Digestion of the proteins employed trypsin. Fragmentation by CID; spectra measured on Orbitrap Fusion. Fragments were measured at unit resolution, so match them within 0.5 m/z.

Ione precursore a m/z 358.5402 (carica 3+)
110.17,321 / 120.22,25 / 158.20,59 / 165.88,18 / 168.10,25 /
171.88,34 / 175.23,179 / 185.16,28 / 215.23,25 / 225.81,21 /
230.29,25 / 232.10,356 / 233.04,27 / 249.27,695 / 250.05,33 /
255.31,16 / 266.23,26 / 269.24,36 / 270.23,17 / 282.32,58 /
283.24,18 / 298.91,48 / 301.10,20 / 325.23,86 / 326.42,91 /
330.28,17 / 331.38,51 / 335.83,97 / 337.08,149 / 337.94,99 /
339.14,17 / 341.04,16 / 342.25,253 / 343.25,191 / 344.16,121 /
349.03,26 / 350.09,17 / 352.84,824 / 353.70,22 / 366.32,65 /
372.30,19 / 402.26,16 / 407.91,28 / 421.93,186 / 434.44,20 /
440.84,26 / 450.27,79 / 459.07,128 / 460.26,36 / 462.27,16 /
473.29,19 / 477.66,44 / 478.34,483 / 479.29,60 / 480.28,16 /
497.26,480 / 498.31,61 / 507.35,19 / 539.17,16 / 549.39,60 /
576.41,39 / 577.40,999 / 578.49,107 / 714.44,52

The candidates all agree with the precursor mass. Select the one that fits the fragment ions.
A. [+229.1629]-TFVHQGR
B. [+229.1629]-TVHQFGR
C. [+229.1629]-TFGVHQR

Answer: A
The matched b and y ions number 12 for A, 7 for B and 8 for C.

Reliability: very high, 99%
Ion assignments: {"immonium H": 110.17, "immonium F": 120.22, "y1": 175.23, "y2": 232.10, "y4²⁺": 249.27, "y5²⁺": 298.91, "b1": 331.38, "y3-H2O": 342.25, "parent-H2O³⁺": 352.84, "b5²⁺": 421.93, "b2": 478.34, "b2 M+1": 479.29, "y4": 497.26, "y4 M+1": 498.31, "a3": 549.39, "b3": 577.40, "b3 M+1": 578.49, "b4": 714.44}